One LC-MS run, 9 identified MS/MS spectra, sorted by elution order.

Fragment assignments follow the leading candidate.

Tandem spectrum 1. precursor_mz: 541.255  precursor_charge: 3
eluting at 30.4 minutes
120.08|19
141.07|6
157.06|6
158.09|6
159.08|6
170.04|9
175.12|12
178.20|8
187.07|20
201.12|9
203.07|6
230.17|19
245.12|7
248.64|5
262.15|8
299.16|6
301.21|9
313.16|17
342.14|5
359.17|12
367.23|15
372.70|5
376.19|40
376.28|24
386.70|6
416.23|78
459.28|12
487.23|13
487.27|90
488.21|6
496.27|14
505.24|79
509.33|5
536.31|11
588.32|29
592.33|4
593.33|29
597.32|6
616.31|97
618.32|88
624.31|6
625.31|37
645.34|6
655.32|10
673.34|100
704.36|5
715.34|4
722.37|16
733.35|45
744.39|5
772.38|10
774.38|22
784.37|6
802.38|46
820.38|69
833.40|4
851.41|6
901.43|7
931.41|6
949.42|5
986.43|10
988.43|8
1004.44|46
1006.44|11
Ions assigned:
* 175.12 = y1+ +R
* 262.15 = y2+ +S
* 376.19 = y3+ +N
* 505.24 = y4+ +E
* 618.32 = y5+ +L
* 733.35 = y6+ +D
* 820.38 = y7+ +S
* 949.42 = y8+ +E
* 1006.44 = y9+ +G
* 301.21 = b1+ +(tmt)-A
* 416.23 = b2+ +D
* 487.27 = b3+ +A
* 616.31 = b4+ +E
* 673.34 = b5+ +G
* 802.38 = b6+ +E
* 1004.44 = b8+ +SD
* 158.09 = y1-NH3+
* 245.12 = y2-NH3+
* 359.17 = y3-NH3+
* 487.23 = y4-H2O+
* 488.21 = y4-NH3+
* 715.34 = y6-H2O+
* 931.41 = y8-H2O+
* 988.43 = y9-H2O+
* 655.32 = b5-H2O+
* 784.37 = b6-H2O+
* 986.43 = b8-H2O+
* 459.28 = a3+
* 588.32 = a4+
* 645.34 = a5+
* 774.38 = a6+
* 159.08 = int DA-CO
* 187.07 = int DA
* 203.07 = int SD
* 230.17 = intact tag
Proposed sequence: (tmt)-ADAEGESDLENSR
Match probability: 0.99
Next best: none in contention
Another precursor seems to contribute: (tmt)-HEEFEEGC(cam)K(tmt) (3+), giving y1+ 376.28, b2+ 496.27, y2+ 536.31, y3+ 593.33, b3+ 625.31, y4+ 722.37, b4+ 772.38, y5+ 851.41, b5+ 901.43

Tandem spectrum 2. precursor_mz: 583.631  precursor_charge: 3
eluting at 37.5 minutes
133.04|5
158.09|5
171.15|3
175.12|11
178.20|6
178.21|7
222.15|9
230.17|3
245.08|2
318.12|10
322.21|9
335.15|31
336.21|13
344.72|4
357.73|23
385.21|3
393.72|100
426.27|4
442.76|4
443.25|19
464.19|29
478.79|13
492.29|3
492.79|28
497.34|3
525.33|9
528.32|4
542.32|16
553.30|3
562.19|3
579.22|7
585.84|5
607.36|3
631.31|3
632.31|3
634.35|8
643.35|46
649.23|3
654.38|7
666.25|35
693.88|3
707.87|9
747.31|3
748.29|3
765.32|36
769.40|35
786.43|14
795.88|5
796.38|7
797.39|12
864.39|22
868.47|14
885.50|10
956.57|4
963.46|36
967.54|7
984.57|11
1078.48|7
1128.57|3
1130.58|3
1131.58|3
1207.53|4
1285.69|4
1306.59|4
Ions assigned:
* 175.12 = y1+ +R
* 335.15 = y2+ +C(cam)
* 464.19 = y3+ +E
* 579.22 = y4+ +D
* 666.25 = y5+ +S
* 765.32 = y6+ +V
* 864.39 = y7+ +V
* 963.46 = y8+ +V
* 1078.48 = y9+ +D
* 1207.53 = y10+ +E
* 1306.59 = y11+ +V
* 222.15 = b2++ +(tmt)-GR
* 336.21 = b4++ +VE
* 786.43 = b5+ +D
* 393.72 = b5++
* 885.50 = b6+ +V
* 443.25 = b6++
* 984.57 = b7+ +V
* 492.79 = b7++
* 542.32 = b8++ +V
* 585.84 = b9++ +S
* 1285.69 = b10+ +D
* 643.35 = b10++
* 707.87 = b11++ +E
* 158.09 = y1-NH3+
* 318.12 = y2-NH3+
* 562.19 = y4-NH3+
* 649.23 = y5-NH3+
* 747.31 = y6-H2O+
* 748.29 = y6-NH3+
* 426.27 = b2-NH3+
* 525.33 = b3-NH3+
* 654.38 = b4-NH3+
* 769.40 = b5-NH3+
* 385.21 = b5-NH3++
* 868.47 = b6-NH3+
* 967.54 = b7-NH3+
* 634.35 = b10-H2O++
* 956.57 = a7+
* 245.08 = int ED
* 133.04 = C(cam) immonium
* 230.17 = intact tag
Proposed sequence: (tmt)-GRVEDVVVSDEC(cam)R
Match probability: 0.99
Next best: none in contention

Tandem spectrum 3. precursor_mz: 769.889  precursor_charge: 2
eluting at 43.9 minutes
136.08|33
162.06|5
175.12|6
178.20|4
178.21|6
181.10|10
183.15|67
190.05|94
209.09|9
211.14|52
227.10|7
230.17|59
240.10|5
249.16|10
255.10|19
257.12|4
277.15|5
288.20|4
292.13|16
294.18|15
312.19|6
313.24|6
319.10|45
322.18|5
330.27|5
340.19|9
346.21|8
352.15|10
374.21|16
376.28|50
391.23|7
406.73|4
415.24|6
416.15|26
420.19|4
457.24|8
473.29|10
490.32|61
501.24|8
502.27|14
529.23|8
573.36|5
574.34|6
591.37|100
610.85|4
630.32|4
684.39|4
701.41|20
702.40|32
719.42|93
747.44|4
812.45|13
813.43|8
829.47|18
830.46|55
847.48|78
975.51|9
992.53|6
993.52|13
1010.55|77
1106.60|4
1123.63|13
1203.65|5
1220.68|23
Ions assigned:
* 376.28 = y1+ +K(tmt)
* 490.32 = y2+ +N
* 591.37 = y3+ +T
* 719.42 = y4+ +Q
* 847.48 = y5+ +Q
* 1010.55 = y6+ +Y
* 1123.63 = y7+ +L
* 1220.68 = y8+ +P
* 610.85 = y8++
* 190.05 = b1+ +(ac)-M(ox)
* 319.10 = b2+ +E
* 416.15 = b3+ +P
* 529.23 = b4+ +L
* 473.29 = y2-NH3+
* 573.36 = y3-H2O+
* 574.34 = y3-NH3+
* 701.41 = y4-H2O+
* 702.40 = y4-NH3+
* 829.47 = y5-H2O+
* 830.46 = y5-NH3+
* 415.24 = y5-H2O++
* 992.53 = y6-H2O+
* 993.52 = y6-NH3+
* 1106.60 = y7-NH3+
* 1203.65 = y8-NH3+
* 255.10 = b2-CH4SO+
* 352.15 = b3-CH4SO+
* 162.06 = a1+
* 501.24 = a4+
* 183.15 = int PL-CO
* 209.09 = int EP-H2O
* 211.14 = int PL
* 227.10 = int EP
* 249.16 = int LY-CO
* 257.12 = int QQ
* 277.15 = int LY
* 292.13 = int YQ
* 322.18 = int EPL-H2O
* 340.19 = int EPL
* 374.21 = int PLY
* 420.19 = int YQQ
* 502.27 = int PLYQ
* 630.32 = int PLYQQ
* 136.08 = Y immonium
* 230.17 = intact tag
Proposed sequence: (ac)-M(ox)EPLYQQTNK(tmt)
Match probability: 0.99
Next best: none in contention

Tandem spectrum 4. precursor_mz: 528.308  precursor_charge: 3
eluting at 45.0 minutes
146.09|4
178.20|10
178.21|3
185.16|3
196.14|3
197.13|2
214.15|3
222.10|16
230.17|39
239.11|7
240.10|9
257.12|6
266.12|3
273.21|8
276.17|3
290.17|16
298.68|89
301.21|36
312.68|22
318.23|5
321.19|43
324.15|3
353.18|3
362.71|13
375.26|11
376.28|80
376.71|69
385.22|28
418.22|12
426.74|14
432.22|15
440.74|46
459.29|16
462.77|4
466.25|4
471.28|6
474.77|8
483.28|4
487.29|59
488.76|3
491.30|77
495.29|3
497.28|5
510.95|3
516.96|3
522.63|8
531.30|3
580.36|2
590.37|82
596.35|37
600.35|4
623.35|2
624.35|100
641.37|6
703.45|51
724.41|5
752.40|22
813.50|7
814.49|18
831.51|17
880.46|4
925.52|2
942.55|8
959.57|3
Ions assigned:
* 376.28 = y1+ +K(tmt)
* 491.30 = y2+ +D
* 590.37 = y3+ +V
* 703.45 = y4+ +L
* 831.51 = y5+ +Q
* 959.57 = y6+ +Q
* 301.21 = b1+ +(tmt)-A
* 487.29 = b2+ +W
* 624.35 = b3+ +H
* 312.68 = b3++
* 752.40 = b4+ +Q
* 376.71 = b4++
* 880.46 = b5+ +Q
* 440.74 = b5++
* 497.28 = b6++ +L
* 813.50 = y5-H2O+
* 814.49 = y5-NH3+
* 942.55 = y6-NH3+
* 471.28 = y6-H2O++
* 432.22 = b5-NH3++
* 488.76 = b6-NH3++
* 273.21 = a1+
* 459.29 = a2+
* 596.35 = a3+
* 724.41 = a4+
* 522.63 = prec-NH3+++
* 257.12 = int QQ
* 266.12 = int HQ
* 324.15 = int WH
* 230.17 = intact tag
Proposed sequence: (tmt)-AWHQQLVDK(tmt)
Match probability: 0.99
Next best: none in contention

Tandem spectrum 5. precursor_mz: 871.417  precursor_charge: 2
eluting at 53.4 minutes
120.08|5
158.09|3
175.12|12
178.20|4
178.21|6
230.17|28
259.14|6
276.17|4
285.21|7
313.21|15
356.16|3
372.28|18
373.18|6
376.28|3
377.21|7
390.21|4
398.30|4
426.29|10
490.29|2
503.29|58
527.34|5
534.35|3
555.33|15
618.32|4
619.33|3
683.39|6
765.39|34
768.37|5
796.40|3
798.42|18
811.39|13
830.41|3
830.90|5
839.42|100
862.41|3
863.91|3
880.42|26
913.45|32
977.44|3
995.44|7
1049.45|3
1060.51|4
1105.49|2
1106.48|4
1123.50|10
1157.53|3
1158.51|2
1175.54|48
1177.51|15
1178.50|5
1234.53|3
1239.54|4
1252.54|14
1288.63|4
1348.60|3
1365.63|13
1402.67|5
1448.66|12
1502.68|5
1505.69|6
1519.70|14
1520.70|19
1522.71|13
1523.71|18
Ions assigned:
* 175.12 = y1+ +R
* 276.17 = y2+ +T
* 390.21 = y3+ +N
* 503.29 = y4+ +I
* 618.32 = y5+ +D
* 765.39 = y6+ +F
* 880.42 = y7+ +D
* 995.44 = y8+ +D
* 1123.50 = y9+ +Q
* 1252.54 = y10+ +E
* 1365.63 = y11+ +I
* 377.21 = b1+ +(tmt)-M(ox)
* 490.29 = b2+ +I
* 619.33 = b3+ +E
* 862.41 = b5+ +QD
* 977.44 = b6+ +D
* 1239.54 = b8+ +FD
* 158.09 = y1-NH3+
* 259.14 = y2-NH3+
* 373.18 = y3-NH3+
* 1105.49 = y9-H2O+
* 1106.48 = y9-NH3+
* 1234.53 = y10-H2O+
* 1348.60 = y11-NH3+
* 426.29 = b2-CH4SO+
* 555.33 = b3-CH4SO+
* 683.39 = b4-CH4SO+
* 798.42 = b5-CH4SO+
* 913.45 = b6-CH4SO+
* 1060.51 = b7-CH4SO+
* 1175.54 = b8-CH4SO+
* 1288.63 = b9-CH4SO+
* 1402.67 = b10-CH4SO+
* 1448.66 = b10-H2O+
* 839.42 = prec-CH4SO++
* 120.08 = F immonium
* 230.17 = intact tag
Proposed sequence: (tmt)-M(ox)IEQDDFDINTR
Match probability: 0.99
Next best: none in contention

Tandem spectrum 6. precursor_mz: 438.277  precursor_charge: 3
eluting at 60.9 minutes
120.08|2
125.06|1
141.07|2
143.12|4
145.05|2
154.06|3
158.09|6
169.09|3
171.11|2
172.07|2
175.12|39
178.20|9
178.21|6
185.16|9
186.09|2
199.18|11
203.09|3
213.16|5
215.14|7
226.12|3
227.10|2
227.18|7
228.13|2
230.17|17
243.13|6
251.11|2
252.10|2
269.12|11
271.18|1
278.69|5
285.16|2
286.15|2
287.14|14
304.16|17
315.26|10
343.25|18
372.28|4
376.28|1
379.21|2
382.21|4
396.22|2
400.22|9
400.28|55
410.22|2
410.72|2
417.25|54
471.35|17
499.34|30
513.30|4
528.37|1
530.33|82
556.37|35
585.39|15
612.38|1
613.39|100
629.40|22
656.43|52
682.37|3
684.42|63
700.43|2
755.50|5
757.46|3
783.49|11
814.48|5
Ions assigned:
* 175.12 = y1+ +R
* 304.16 = y2+ +E
* 417.25 = y3+ +L
* 530.33 = y4+ +L
* 629.40 = y5+ +V
* 700.43 = y6+ +A
* 757.46 = y7+ +G
* 814.48 = y8+ +G
* 343.25 = b1+ +(tmt)-L
* 400.28 = b2+ +G
* 499.34 = b3+ +V
* 556.37 = b4+ +G
* 613.39 = b5+ +G
* 684.42 = b6+ +A
* 783.49 = b7+ +V
* 158.09 = y1-NH3+
* 286.15 = y2-H2O+
* 287.14 = y2-NH3+
* 400.22 = y3-NH3+
* 513.30 = y4-NH3+
* 612.38 = y5-NH3+
* 315.26 = a1+
* 372.28 = a2+
* 471.35 = a3+
* 528.37 = a4+
* 585.39 = a5+
* 656.43 = a6+
* 755.50 = a7+
* 143.12 = int AV-CO
* 171.11 = int AV
* 185.16 = int VL-CO
* 186.09 = int GGA
* 199.18 = int LL-CO
* 213.16 = int VL
* 215.14 = int LE-CO
* 227.18 = int LL
* 228.13 = int GAV
* 243.13 = int LE
* 285.16 = int VGGA
* 230.17 = intact tag
Proposed sequence: (tmt)-LGVGGAVLLER
Match probability: 0.99
Next best: none in contention

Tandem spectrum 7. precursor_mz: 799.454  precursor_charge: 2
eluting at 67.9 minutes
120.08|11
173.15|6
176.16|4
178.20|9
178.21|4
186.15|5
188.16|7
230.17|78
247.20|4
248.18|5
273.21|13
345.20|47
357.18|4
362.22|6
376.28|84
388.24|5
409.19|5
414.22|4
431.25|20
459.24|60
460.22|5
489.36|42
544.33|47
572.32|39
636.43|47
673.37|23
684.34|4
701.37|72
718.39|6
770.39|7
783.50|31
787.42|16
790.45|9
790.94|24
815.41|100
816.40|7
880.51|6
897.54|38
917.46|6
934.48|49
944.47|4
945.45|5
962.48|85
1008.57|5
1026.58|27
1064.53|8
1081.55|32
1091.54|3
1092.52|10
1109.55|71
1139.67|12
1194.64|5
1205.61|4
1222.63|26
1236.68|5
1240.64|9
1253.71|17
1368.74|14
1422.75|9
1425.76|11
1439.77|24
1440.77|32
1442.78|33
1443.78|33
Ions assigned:
* 376.28 = y1+ +K(tmt)
* 489.36 = y2+ +I
* 636.43 = y3+ +F
* 783.50 = y4+ +F
* 897.54 = y5+ +N
* 1026.58 = y6+ +E
* 1139.67 = y7+ +L
* 1253.71 = y8+ +N
* 345.20 = b1+ +(tmt)-D
* 459.24 = b2+ +N
* 572.32 = b3+ +L
* 701.37 = b4+ +E
* 815.41 = b5+ +N
* 962.48 = b6+ +F
* 1109.55 = b7+ +F
* 1222.63 = b8+ +I
* 880.51 = y5-NH3+
* 1008.57 = y6-H2O+
* 1236.68 = y8-NH3+
* 684.34 = b4-NH3+
* 944.47 = b6-H2O+
* 945.45 = b6-NH3+
* 1091.54 = b7-H2O+
* 1092.52 = b7-NH3+
* 1205.61 = b8-NH3+
* 431.25 = a2+
* 544.33 = a3+
* 673.37 = a4+
* 787.42 = a5+
* 934.48 = a6+
* 1081.55 = a7+
* 1194.64 = a8+
* 790.45 = prec-H2O++
* 790.94 = prec-NH3++
* 357.18 = int NLE
* 409.19 = int NFF
* 120.08 = F immonium
* 230.17 = intact tag
Proposed sequence: (tmt)-DNLENFFIK(tmt)
Match probability: 0.99
Next best: none in contention

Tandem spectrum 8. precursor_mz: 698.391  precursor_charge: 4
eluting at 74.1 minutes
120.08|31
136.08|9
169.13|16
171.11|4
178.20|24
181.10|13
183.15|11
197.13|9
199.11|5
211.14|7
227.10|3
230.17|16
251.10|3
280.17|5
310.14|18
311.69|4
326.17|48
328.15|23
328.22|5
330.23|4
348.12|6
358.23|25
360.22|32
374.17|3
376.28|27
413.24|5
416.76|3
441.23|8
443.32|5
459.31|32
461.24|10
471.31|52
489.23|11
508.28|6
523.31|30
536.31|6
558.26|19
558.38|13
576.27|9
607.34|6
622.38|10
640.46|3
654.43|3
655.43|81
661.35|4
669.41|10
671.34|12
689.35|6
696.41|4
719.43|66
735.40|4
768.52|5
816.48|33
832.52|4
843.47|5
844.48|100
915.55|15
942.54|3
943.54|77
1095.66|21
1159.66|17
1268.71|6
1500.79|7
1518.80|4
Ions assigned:
* 376.28 = y1+ +K(tmt)
* 523.31 = y2+ +M(ox)
* 622.38 = y3+ +V
* 311.69 = y3++
* 719.43 = y4+ +P
* 360.22 = y4++
* 832.52 = y5+ +I
* 416.76 = y5++
* 1159.66 = y8+ +PTE
* 358.23 = b1+ +(tmt)-Q
* 471.31 = b2+ +L
* 844.48 = b5+ +PEF
* 943.54 = b6+ +V
* 1268.71 = b9+ +PLD
* 1518.80 = b11+ +YS
* 459.31 = y2-CH4SO+
* 558.38 = y3-CH4SO+
* 655.43 = y4-CH4SO+
* 328.22 = y4-CH4SO++
* 768.52 = y5-CH4SO+
* 1095.66 = y8-CH4SO+
* 1500.79 = b11-H2O+
* 330.23 = a1+
* 443.32 = a2+
* 816.48 = a5+
* 915.55 = a6+
* 169.13 = int VP-CO
* 171.11 = int PT-CO
* 181.10 = int PT-H2O
* 183.15 = int LP-CO
* 197.13 = int VP
* 199.11 = int PT
* 211.14 = int LP
* 227.10 = int PE
* 251.10 = int YS
* 310.14 = int PTE-H2O
* 326.17 = int PLD
* 328.15 = int PTE
* 374.17 = int PEF
* 441.23 = int IPTE
* 461.24 = int YSIP
* 489.23 = int PLDY
* 576.27 = int PLDYS
* 689.35 = int PLDYSI
* 120.08 = F immonium
* 136.08 = Y immonium
* 230.17 = intact tag
Proposed sequence: (tmt)-QLPEFVPLDYSIPTEIPVM(ox)K(tmt)
Match probability: 0.99
Next best: none in contention

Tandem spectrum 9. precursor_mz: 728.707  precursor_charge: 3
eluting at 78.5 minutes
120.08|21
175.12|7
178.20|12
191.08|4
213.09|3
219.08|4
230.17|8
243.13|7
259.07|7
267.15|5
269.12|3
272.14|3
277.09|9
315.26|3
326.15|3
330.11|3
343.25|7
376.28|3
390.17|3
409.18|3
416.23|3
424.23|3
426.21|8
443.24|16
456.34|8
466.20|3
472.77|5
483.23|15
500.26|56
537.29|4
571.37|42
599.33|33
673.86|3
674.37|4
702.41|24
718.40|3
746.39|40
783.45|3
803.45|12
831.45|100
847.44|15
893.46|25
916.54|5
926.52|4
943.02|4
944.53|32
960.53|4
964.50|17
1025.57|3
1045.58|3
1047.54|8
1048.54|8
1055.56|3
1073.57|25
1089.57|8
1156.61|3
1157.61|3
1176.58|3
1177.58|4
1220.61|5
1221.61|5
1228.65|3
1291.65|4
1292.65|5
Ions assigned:
* 175.12 = y1+ +R
* 443.24 = y4+ +PGN
* 500.26 = y5+ +G
* 599.33 = y6+ +V
* 746.39 = y7+ +F
* 893.46 = y8+ +F
* 964.50 = y9+ +A
* 343.25 = b1+ +(tmt)-L
* 456.34 = b2+ +L
* 571.37 = b3+ +D
* 702.41 = b4+ +M
* 831.45 = b5+ +E
* 944.53 = b6+ +L
* 1073.57 = b7+ +E
* 1220.61 = b8+ +M(ox)
* 1291.65 = b9+ +A
* 272.14 = y2-NH3+
* 426.21 = y4-NH3+
* 483.23 = y5-NH3+
* 1047.54 = y10-CH4SO+
* 1176.58 = y11-CH4SO+
* 926.52 = b6-H2O+
* 1055.56 = b7-H2O+
* 1156.61 = b8-CH4SO+
* 315.26 = a1+
* 803.45 = a5+
* 916.54 = a6+
* 1045.58 = a7+
* 191.08 = int M(ox)A-CO
* 219.08 = int M(ox)A
* 243.13 = int EL
* 259.07 = int EM(ox)-H2O
* 269.12 = int PGN
* 277.09 = int EM(ox)
* 326.15 = int GPGN
* 390.17 = int LEM(ox)
* 120.08 = F immonium
* 230.17 = intact tag
* 1048.54 = y10-CH4SO+ iso1
* 1157.61 = b8-CH4SO+ iso1
* 1177.58 = y11-CH4SO+ iso1
* 1221.61 = b8+ iso1
* 1292.65 = b9+ iso1
Proposed sequence: (tmt)-LLDMELEM(ox)AFFVGPGNR
Match probability: 0.99
Next best: none in contention

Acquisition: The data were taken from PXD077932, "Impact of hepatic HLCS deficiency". Organism(s): Mus musculus. Experimental condition: run type: fraction series; material: liver; genotype: Hlcs floxed; time: 24 h fasted; tmt mix: eGFP-injected control and iCre-injected Hlcs liver knockout; fraction: 8. The protein sample was treated with trypsin for digestion. The instrument in this experiment was Orbitrap Fusion Lumos; ions were fragmented by HCD.